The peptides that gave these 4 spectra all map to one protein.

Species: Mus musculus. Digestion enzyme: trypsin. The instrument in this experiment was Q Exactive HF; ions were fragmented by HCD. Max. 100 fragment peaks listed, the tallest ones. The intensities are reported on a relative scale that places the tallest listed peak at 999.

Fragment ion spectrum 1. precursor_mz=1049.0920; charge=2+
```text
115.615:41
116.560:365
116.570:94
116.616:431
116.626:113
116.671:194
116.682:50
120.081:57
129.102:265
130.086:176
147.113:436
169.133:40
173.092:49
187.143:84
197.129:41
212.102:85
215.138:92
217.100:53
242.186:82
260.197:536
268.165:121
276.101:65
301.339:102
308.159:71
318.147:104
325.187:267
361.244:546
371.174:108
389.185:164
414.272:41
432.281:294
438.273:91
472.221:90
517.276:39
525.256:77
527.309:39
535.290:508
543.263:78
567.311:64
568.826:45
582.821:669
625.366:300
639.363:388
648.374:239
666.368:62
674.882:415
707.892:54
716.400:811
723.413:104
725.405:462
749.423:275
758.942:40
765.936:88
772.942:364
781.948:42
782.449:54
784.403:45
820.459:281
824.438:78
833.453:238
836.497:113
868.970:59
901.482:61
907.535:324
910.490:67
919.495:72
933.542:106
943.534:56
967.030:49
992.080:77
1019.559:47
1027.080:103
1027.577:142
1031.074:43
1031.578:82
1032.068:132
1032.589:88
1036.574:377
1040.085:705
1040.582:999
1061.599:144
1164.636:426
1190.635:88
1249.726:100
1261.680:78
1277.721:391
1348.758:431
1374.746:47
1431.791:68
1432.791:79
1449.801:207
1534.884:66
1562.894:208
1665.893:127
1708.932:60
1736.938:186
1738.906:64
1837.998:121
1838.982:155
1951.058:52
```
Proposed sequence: NPILERLAEQIATLCATLK
How sure: 0.99
Interpreted peaks: 129.102 -> y1-18, 130.086 -> y1-17, 147.113 -> y1, 173.092 -> AT internal, 187.143 -> TL-28 internal, 197.129 -> TL-18 internal, 212.102 -> b2, 215.138 -> TL internal, 217.100 -> LC internal, 242.186 -> y2-18, 260.197 -> y2, 276.101 -> CAT internal, 308.159 -> b3-17, 318.147 -> TLC internal, 325.187 -> b3, 361.244 -> y3, 389.185 -> ATLC internal, 414.272 -> y4-18, 432.281 -> y4, 438.273 -> b4, 517.276 -> y5-18, 535.290 -> y5, 567.311 -> b5, 582.821 -> b10^2, 639.363 -> b11^2, 648.374 -> y6, 666.368 -> b12-17^2, 674.882 -> b12^2, 716.400 -> b13-18^2, 723.413 -> b6, 725.405 -> b13^2, 749.423 -> y7, 765.936 -> y14^2, 772.942 -> b14-18^2, 781.948 -> b14^2, 782.449 -> b14^2 13C, 820.459 -> y8, 833.453 -> b15^2, 836.497 -> b7, 868.970 -> b16^2, 907.535 -> b8, 910.490 -> b17-18^2, 919.495 -> b17^2, 933.542 -> y9, 943.534 -> y17^2, 967.030 -> b18-18^2, 1019.559 -> b9-17, 1036.574 -> b9, 1040.085 -> p-18^2, 1040.582 -> p-17^2, 1061.599 -> y10, 1164.636 -> b10, 1190.635 -> y11, 1249.726 -> a11, 1261.680 -> y12, 1277.721 -> b11, 1348.758 -> b12, 1431.791 -> b13-18, 1432.791 -> b13-18 13C, 1449.801 -> b13, 1534.884 -> a14, 1562.894 -> b14, 1665.893 -> b15, 1708.932 -> a16, 1736.938 -> b16, 1951.058 -> b18

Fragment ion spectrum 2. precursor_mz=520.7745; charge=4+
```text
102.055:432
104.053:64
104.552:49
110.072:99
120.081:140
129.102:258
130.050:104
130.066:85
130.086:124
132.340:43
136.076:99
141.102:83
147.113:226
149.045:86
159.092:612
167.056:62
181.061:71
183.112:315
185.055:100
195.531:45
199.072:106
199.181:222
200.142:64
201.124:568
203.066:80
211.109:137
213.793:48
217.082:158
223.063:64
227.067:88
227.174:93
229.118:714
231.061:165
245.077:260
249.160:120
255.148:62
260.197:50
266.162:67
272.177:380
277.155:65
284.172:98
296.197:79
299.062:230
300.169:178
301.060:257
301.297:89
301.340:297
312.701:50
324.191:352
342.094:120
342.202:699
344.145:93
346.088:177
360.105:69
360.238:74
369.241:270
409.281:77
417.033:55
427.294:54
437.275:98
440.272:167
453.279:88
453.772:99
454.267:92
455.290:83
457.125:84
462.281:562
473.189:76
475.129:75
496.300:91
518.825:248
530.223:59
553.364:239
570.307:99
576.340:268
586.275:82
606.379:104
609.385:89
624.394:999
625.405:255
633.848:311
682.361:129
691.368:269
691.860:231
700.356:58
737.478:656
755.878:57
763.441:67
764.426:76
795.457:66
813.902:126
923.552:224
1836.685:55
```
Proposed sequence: EVLLDEDDDLWIALRHK
How sure: 0.99
Interpreted peaks: 102.055 -> a1, 110.072 -> imm(H), 129.102 -> y1-18, 130.086 -> y1-17, 147.113 -> y1, 159.092 -> imm(W), 199.181 -> LL-28 internal, 201.124 -> a2, 203.066 -> DD-28 internal, 211.109 -> b2-18, 217.082 -> DE-28 internal, 227.067 -> DE-18 internal, 227.174 -> LL internal, 229.118 -> b2, 231.061 -> DD internal, 245.077 -> DE internal, 266.162 -> y2-18, 272.177 -> LW-28 internal, 284.172 -> y2, 300.169 -> LW internal, 312.701 -> y5^2, 324.191 -> b3-18, 342.094 -> DED-18 internal, 342.202 -> b3, 344.145 -> DDL internal, 346.088 -> DDD internal, 360.105 -> DED internal, 369.241 -> y6^2, 427.294 -> a4, 437.275 -> b4-18, 440.272 -> y3, 453.772 -> y7-17^2, 455.290 -> b4, 462.281 -> y7^2, 473.189 -> LDED internal, 475.129 -> DEDD internal, 518.825 -> y8^2, 530.223 -> DDLW internal, 553.364 -> y4, 570.307 -> b5, 576.340 -> y9^2, 624.394 -> y5, 633.848 -> y10^2, 682.361 -> y11-18^2, 691.368 -> y11^2, 737.478 -> y6, 755.878 -> y12^2, 923.552 -> y7

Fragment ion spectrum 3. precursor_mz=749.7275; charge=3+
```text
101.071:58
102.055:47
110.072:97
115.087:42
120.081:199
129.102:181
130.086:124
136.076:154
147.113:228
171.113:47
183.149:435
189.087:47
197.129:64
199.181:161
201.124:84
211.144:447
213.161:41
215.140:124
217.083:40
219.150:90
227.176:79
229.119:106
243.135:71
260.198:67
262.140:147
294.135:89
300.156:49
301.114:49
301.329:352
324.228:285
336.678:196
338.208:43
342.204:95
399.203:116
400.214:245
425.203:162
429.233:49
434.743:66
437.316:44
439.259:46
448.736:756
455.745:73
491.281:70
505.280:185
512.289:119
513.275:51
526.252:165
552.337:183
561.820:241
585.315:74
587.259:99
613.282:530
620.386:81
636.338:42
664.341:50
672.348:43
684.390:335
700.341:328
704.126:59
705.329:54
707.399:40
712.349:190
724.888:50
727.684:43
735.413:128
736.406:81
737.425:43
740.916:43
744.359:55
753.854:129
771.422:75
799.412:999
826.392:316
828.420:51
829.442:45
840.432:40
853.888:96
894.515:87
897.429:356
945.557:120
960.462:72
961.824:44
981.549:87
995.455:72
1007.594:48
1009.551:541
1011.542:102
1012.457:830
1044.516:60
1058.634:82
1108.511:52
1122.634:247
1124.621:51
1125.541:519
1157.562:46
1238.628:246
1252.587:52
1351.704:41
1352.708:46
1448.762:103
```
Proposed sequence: DPM[Oxidation]RAIVPILLDANVSTYDK
How sure: 0.99
Interpreted peaks: 129.102 -> y1-18, 130.086 -> y1-17, 136.076 -> imm(Y), 147.113 -> y1, 183.149 -> PI-28 internal, 189.087 -> ST internal, 197.129 -> VP internal, 199.181 -> IL-28 internal, 201.124 -> LD-28 internal, 211.144 -> PI internal, 213.161 -> IV internal, 227.176 -> IL internal, 229.119 -> LD internal, 262.140 -> y2, 294.135 -> b5^2, 300.156 -> LDA internal, 301.114 -> DAN internal, 324.228 -> PIL internal, 342.204 -> LLD internal, 400.214 -> b7^2, 425.203 -> y3, 448.736 -> b8^2, 505.280 -> b9^2, 526.252 -> y4, 552.337 -> PILLD internal, 561.820 -> b10^2, 585.315 -> PM[Oxidation]RAI internal, 587.259 -> b5, 613.282 -> y5, 672.348 -> a6, 684.390 -> PM[Oxidation]RAIV internal, 700.341 -> b6, 712.349 -> y6, 724.888 -> y13^2, 735.413 -> b7-64, 771.422 -> a7, 799.412 -> b7, 826.392 -> y7, 897.429 -> y8, 945.557 -> b9-64, 981.549 -> a9, 1009.551 -> b9, 1012.457 -> y9, 1058.634 -> b10-64, 1108.511 -> y10-17, 1122.634 -> b10, 1125.541 -> y10, 1238.628 -> y11, 1351.704 -> y12, 1352.708 -> y12 13C, 1448.762 -> y13

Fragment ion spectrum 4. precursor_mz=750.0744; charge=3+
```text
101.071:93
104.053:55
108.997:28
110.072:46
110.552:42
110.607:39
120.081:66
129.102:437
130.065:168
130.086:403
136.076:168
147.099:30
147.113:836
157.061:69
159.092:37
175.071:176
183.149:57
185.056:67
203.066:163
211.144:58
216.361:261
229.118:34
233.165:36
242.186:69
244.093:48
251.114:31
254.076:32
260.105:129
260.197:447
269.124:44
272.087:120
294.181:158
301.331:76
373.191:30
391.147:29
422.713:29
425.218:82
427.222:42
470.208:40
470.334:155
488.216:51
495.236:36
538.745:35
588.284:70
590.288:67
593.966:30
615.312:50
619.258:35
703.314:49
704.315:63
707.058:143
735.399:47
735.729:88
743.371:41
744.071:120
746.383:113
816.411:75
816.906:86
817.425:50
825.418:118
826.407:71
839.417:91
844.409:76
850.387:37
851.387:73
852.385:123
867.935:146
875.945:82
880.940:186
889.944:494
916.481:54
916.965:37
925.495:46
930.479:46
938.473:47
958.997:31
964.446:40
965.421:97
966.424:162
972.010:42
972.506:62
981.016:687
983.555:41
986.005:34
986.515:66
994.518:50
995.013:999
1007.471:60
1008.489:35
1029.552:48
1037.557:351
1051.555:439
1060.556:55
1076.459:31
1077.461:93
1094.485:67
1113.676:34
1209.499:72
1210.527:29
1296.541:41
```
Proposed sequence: ERISEQTYQLSRWTPIIK
How sure: 0.99
Interpreted peaks: 101.071 -> imm(Q), 129.102 -> y1-18, 130.086 -> y1-17, 136.076 -> imm(Y), 147.113 -> y1, 159.092 -> imm(W), 183.149 -> PI-28 internal, 211.144 -> PI internal, 242.186 -> y2-18, 260.197 -> y2, 269.124 -> b2-17, 422.713 -> b7^2, 470.334 -> y4, 495.236 -> b8-18^2, 615.312 -> b5, 707.058 -> y17^3, 743.371 -> b6, 744.071 -> p-18^3, 746.383 -> b12^2, 826.407 -> b7-18, 839.417 -> b13^2, 844.409 -> b7, 880.940 -> b14-18^2, 889.944 -> b14^2, 916.481 -> y15-18^2, 925.495 -> y15^2, 938.473 -> b15^2, 983.555 -> y8-17, 986.005 -> b16-18^2, 986.515 -> b16-18^2 13C, 995.013 -> b16^2, 1007.471 -> b8, 1051.555 -> b17^2, 1113.676 -> y9

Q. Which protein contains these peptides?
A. Syntaxin-binding protein 1 (Stxbp1, O08599).

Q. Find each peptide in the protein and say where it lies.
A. NPILERLAEQIATLCATLK (166-184), EVLLDEDDDLWIALRHK (278-294), DPMRAIVPILLDANVSTYDK (385-404), ERISEQTYQLSRWTPIIK (466-483).

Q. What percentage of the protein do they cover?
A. 12% of the sequence (74 out of 594 residues).